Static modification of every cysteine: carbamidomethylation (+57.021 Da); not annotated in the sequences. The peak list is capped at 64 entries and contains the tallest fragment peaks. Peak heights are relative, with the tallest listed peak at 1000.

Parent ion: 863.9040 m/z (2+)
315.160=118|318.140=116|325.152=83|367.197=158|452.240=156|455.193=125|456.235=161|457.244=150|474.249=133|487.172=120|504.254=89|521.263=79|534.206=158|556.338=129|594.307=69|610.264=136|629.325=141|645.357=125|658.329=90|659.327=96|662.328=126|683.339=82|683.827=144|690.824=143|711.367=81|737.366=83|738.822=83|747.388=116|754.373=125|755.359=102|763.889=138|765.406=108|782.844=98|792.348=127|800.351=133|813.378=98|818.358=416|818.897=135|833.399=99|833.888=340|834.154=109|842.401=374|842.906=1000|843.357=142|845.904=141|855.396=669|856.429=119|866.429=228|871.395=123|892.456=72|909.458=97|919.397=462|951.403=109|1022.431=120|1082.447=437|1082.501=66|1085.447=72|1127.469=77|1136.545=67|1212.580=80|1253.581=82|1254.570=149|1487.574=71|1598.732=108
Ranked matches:
* TGTTLK(carb)YTCHPGYGK - 90%
PTMs: carbamylation on K6
Formula: C75H115N21O24S
Bond coverage: 9 of 14
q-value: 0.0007
Labelled peaks: 318.140 -> internal PGY, 367.197 -> y3, 456.235 -> b5-H2O, 474.249 -> b5, 504.254 -> y5-NH3, 521.263 -> y5, 645.357 -> b6, 658.329 -> y6, 683.827 -> y11++, 813.378 -> y14++, 818.358 -> y7, 855.396 -> prec-NH3++, 892.456 -> b8-NH3, 909.458 -> b8, 919.397 -> y8, 1082.447 -> y9, 1253.581 -> y10

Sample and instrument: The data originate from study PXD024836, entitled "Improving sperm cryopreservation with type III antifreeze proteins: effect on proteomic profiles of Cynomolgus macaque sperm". Sample conditions: organism: Macaca fascicularis; material: sperm. Peptides were generated by digestion with trypsin. Note that the instrument was timsTOF Pro.